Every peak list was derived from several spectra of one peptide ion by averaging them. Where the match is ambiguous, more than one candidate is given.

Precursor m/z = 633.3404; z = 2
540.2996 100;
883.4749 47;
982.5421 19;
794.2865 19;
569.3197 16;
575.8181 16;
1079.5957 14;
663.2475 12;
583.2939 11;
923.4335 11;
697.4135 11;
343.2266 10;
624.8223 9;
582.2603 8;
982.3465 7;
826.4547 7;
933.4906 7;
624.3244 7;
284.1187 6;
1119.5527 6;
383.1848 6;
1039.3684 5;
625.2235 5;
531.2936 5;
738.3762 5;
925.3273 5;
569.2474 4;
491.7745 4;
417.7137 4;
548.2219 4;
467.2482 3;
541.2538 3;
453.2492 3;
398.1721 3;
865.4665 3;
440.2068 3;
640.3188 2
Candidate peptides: {"DAPVGEKPEPVK": 0.99}
Formula: C56H92N14O19
Share of listed intensity explained: 75%
Bonds covered: 9 of 11
Annotated peaks:
b3	284.1187
y3	343.2266
b4	383.1848
b5	440.2068
y9++	491.7745
y10-H2O++	531.2936
y10++	540.2996
a6	541.2538
b6	569.2474
y5	569.3197
y11++	575.8181
p-H2O++	624.3244
p-NH3++	624.8223
y6	697.4135
y7	826.4547
y8-H2O	865.4665
y8	883.4749
b9	923.4335
y9	982.5421
y10	1079.5957
b11	1119.5527

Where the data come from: Organism(s): Zea mays. Fragment ions were generated by CID.